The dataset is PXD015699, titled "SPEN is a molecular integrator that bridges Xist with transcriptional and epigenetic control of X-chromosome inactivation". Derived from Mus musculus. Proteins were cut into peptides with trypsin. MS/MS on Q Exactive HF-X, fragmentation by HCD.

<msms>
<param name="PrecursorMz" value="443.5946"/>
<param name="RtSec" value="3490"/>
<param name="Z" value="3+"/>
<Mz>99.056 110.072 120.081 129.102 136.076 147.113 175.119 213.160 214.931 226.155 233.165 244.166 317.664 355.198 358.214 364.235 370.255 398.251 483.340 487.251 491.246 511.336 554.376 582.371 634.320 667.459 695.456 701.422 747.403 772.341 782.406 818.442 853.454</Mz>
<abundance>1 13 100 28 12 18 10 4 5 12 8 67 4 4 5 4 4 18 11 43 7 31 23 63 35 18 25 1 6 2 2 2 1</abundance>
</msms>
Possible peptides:
#1 RGLALALFGGEPK, probability 99%
Elemental formula: C61H101N17O16 | Calculated mass: 1327.7612 Da | Mass error: +0.6 ppm | Cleavages seen: 7 of 12 | Protein match: DNA replication licensing factor MCM2 (Mcm2, P97310) | Position in protein: 493-505 | Species: Mus musculus | Neutral mass: 1327.762 Da
Fragment ions:
ion	m/z
b2-NH3^2	99.056
imm. F	120.081
y1-H2O	129.102
y1	147.113
y2-H2O	226.155
y2	244.166
y6^2	317.664
y3-H2O	355.198
a4	370.255
b4	398.251
a5	483.340
y5	487.251
b5	511.336
a6	554.376
b6	582.371
y6	634.320
a7	667.459
b7	695.456
y7	747.403
y8	818.442